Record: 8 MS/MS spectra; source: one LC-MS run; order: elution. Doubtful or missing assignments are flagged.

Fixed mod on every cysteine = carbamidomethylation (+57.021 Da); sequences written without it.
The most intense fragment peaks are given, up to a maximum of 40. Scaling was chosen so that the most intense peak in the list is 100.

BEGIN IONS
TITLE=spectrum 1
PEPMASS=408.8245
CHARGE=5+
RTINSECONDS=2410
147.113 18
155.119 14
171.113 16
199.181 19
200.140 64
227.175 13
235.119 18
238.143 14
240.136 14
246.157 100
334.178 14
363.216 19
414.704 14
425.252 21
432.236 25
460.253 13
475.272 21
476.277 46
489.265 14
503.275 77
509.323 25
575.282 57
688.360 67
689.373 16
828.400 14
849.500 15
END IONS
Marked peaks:
147.113	y1
509.323	y4
849.500	y7
425.252	y7++
227.175	b2
199.181	a2
Shortlist:
- ILYGMNELGVTPDKPHKK | 0.60
Neutral mass: 2039.086 Da
Another precursor seems to contribute: FRQALAEKLDVDAR (4+, m/z 408.73): y2 246.157, b3 432.236, y4 460.253, b4 503.275, y5 575.282

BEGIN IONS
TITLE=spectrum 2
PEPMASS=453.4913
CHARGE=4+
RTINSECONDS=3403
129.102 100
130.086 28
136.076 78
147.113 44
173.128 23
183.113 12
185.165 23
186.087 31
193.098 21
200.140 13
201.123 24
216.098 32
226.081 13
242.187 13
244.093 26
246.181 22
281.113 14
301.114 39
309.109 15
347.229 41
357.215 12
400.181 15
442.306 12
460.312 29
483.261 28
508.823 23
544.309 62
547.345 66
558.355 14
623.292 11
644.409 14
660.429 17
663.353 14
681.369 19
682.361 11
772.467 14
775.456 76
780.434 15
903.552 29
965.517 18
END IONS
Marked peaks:
147.113	y1
544.309	y5
681.369	y6
780.434	y7
965.517	y9
483.261	y9++
301.114	b3
400.181	b4
129.102	y1-H2O
130.086	y1-NH3
200.140	y2-H2O
201.123	y2-NH3
663.353	y6-H2O
136.076	imm. Y
Shortlist:
- DGQVIGYLGQVHPQTAK | 0.90
Mods: none | Molecular formula: C80H127N23O25 | From protein: Phenylalanine--tRNA ligase beta subunit (pheT, Q8CWX2) | Neutral mass: 1809.936 Da
Another precursor seems to contribute: NEVLKDISLTVK (3+, m/z 453.60): b2 244.093, y2 246.181, y3 347.229, y4 460.312, y5 547.345, y6 660.429, y7 775.456, y8 903.552

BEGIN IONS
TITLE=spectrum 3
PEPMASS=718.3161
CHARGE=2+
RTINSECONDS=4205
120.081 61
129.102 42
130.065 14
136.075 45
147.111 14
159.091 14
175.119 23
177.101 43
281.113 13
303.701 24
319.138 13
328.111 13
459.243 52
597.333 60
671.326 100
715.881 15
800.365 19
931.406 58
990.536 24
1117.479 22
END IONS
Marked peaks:
175.119	y1
459.243	y3
671.326	y5
800.365	y6
931.406	y7
1117.479	y8
319.138	b3
177.101	a2
120.081	imm. F
159.091	imm. W
Shortlist:
- GFNWMEPDHFR | 0.99
Mods: none | Molecular formula: C66H86N18O17S | From protein: alanine transaminase (IGS65_009315, A0AAX1K5F5) | Neutral mass: 1434.618 Da

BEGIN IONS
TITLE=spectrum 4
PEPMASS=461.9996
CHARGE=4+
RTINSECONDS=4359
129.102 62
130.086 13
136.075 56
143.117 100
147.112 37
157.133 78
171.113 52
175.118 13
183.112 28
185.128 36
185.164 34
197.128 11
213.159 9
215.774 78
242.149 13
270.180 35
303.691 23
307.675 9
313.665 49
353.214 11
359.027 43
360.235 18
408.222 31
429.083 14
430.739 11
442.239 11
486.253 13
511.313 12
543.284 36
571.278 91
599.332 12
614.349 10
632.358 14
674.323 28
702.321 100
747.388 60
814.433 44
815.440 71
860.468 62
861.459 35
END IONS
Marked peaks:
147.112	y1
632.358	y5
747.388	y6
860.468	y7
430.739	y7++
171.113	b2
442.239	b4
571.278	b5
702.321	b6
129.102	y1-H2O
130.086	y1-NH3
614.349	y5-H2O
307.675	y5-H2O++
143.117	a2
543.284	a5
674.323	a6
486.253	LDEK internal
Shortlist:
- AVRDEMIAVLDEKLDK | 0.99
Mods: none | Molecular formula: C79H137N21O27S | From protein: Fe-S cluster assembly protein SufD (sufD, A0AAX1K0Z8) | Neutral mass: 1843.969 Da

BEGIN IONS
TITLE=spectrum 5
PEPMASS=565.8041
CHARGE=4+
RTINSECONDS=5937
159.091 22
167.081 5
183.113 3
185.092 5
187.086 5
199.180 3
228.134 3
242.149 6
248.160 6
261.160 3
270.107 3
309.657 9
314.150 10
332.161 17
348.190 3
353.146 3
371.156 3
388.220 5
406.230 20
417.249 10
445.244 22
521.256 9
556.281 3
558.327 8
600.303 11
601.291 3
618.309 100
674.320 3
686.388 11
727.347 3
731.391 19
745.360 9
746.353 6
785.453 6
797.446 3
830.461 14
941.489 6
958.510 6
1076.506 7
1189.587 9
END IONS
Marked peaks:
248.160	y2
406.230	y4
521.256	y5
618.309	y6
309.657	y6++
731.391	y7
830.461	y8
958.510	y9
674.320	b6
745.360	b7
1076.506	b10
1189.587	b11
388.220	y4-H2O
600.303	y6-H2O
601.291	y6-NH3
941.489	y9-NH3
727.347	b7-H2O
167.081	PS-H2O internal
185.092	PS internal
228.134	QV internal
242.149	IQ internal
261.160	FL internal
270.107	PDG internal
314.150	PSF-H2O internal
332.161	PSF internal
348.190	SFL internal
371.156	PDGT internal
445.244	PSFL internal
558.327	PSFLI internal
686.388	PSFLIQ internal
159.091	imm. W
Shortlist:
- GKNSTWAPSFLIQVLPDGTTK | 0.99
Mods: none | Molecular formula: C103H162N26O31 | From protein: Levansucrase (ftf, P11701) | Neutral mass: 2259.187 Da

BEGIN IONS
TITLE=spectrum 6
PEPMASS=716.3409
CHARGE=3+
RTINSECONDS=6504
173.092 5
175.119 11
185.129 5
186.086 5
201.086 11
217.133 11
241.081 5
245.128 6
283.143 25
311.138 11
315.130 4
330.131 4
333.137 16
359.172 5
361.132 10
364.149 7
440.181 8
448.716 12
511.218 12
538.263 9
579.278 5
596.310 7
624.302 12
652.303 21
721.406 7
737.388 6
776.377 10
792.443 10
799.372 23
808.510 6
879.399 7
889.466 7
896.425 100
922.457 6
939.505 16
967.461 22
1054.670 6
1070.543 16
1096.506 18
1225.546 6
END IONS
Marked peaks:
175.119	y1
538.263	y4
652.303	y5
799.372	y6
896.425	y7
448.716	y7++
967.461	y8
1096.506	y9
1225.546	y10
311.138	b2
440.181	b3
511.218	b4
624.302	b5
737.388	b6
922.457	b8
879.399	y7-NH3
283.143	a2
596.310	a5
173.092	EA-CO internal
185.129	AL internal
186.086	NA internal
201.086	EA internal
217.133	PF-CO internal
245.128	PF internal
315.130	NAE internal
330.131	AEE internal
359.172	PFN internal
364.149	YEA internal
Shortlist:
- FYEALINAEEAPFNSFER | 0.99
Mods: none | Molecular formula: C99H139N23O31 | From protein: Methylenetetrahydrofolate--tRNA-(uracil-5-)-methyltransferase TrmFO (trmFO, P05428) | Neutral mass: 2146.001 Da

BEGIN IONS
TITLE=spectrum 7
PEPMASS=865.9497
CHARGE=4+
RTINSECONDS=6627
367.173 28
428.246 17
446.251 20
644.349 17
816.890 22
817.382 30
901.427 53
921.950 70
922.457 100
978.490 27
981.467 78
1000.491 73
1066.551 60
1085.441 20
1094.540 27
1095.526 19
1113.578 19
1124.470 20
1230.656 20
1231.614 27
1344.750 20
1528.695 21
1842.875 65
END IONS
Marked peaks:
981.467	y8
1094.540	y9
1231.614	y10
816.890	y14++
1842.875	y16
921.950	y16++
978.490	y17++
428.246	y4-H2O
1528.695	y13-NH3
922.457	y16++ isotope
Shortlist:
- GAFPTWLAPHQVTVIPISNEAHIDYAWEVAK | 0.60
Neutral mass: 3459.770 Da

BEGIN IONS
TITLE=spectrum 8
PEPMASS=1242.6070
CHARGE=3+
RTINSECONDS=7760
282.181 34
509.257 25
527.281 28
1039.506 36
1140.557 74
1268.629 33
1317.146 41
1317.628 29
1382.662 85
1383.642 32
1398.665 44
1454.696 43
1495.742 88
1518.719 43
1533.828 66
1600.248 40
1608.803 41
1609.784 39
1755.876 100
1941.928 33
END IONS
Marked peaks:
1039.506	y10
1140.557	y11
1268.629	y12
1382.662	y13
1495.742	y14
1608.803	y15
1755.876	y16
1941.928	y18
1317.146	y24++
1398.665	y25++
1600.248	y28++
527.281	b6
282.181	PIA internal
Shortlist:
- GTSPIAFQQYFSSEQLADFLLNQTGSTADRYAAK | 0.90
Mods: none | Molecular formula: C166H249N43O55 | From protein: Protein DltD (dlt4, Q7BU39) | Neutral mass: 3724.799 Da

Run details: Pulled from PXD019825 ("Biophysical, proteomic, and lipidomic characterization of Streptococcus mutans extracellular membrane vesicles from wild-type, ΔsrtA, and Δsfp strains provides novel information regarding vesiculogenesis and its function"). This sample is of Streptococcus mutans serotype C origin. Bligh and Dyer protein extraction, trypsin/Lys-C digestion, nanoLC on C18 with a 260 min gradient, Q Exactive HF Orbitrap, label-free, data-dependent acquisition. The sample: material: cytoplasmic membrane; medium: Terleckyj defined medium; genotype: srtA deletion. The digestion used trypsin. Data were collected on Q Exactive HF.